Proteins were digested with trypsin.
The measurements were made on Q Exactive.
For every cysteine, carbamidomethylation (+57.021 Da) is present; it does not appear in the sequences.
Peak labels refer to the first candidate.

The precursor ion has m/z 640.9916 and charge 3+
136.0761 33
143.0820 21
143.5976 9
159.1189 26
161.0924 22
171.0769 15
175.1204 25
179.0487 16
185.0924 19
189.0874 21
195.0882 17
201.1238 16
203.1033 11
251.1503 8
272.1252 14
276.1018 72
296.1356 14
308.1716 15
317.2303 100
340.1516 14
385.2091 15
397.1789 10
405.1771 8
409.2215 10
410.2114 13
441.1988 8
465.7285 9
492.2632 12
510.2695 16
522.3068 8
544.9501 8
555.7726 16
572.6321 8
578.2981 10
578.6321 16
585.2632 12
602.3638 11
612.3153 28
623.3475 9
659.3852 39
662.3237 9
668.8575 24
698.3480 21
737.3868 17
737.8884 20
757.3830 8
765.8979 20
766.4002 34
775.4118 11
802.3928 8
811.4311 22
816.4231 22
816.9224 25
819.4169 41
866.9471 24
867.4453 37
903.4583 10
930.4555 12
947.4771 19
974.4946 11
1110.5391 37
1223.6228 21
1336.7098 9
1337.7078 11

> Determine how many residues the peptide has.
17 amino acid residues.

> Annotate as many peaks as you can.
y2 317.2303
y7 819.4169
y6 659.3852
y9 1110.5391
y15(2+) 13C 867.4453
y13(2+) 13C 766.4002
imm. Y 136.0761
y10(2+) 612.3153
y2(2+) 159.1189
y14(2+) 13C 816.9224
y1 175.1204
y15(2+) 866.9471
y11(2+) 668.8575
a2 161.0924
y14(2+) 816.4231
b8 811.4311
y10 1223.6228
b2 189.0874
b7 698.3480
y12(2+) 13C 737.8884
y13(2+) 765.8979
y8 947.4771
internal TT-H2O 185.0924
internal GH 195.0882
y12(2+) 737.3868
y9(2+) 555.7726
y15(3+) 13C 578.6321
b2-H2O 171.0769
internal GHL 308.1716
b3-H2O 272.1252
internal TGH 296.1356
y7(2+) 410.2114
y8-NH3 930.4555
b6 585.2632
b9 974.4946
y11 13C 1337.7078
y5 602.3638
internal TT 203.1033
internal TGHL 409.2215
y15(3+) 578.2981
y11 1336.7098
y8-NH3(2+) 465.7285
y13-NH3(2+) 757.3830
internal HL 251.1503
y7-NH3 802.3928

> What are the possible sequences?
STTTGHLIYQCGGIDK[Methyl]R (prob. 0.90)